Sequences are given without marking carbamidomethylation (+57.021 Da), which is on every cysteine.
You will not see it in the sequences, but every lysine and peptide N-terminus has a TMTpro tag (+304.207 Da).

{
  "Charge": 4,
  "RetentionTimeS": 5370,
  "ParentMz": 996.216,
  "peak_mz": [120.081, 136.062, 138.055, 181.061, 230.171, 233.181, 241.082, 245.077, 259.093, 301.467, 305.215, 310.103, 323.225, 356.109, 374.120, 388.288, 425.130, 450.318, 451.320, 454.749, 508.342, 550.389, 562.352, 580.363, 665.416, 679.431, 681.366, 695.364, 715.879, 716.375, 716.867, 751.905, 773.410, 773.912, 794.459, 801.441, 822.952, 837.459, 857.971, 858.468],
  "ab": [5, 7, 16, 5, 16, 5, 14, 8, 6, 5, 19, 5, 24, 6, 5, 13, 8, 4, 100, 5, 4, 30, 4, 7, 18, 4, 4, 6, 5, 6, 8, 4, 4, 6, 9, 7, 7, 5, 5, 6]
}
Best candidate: unassigned
Neutral mass: 3980.835 Da

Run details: Organism of origin: Mus musculus. The proteins were cleaved with trypsin. How were the spectra acquired? On Q Exactive HF, using HCD.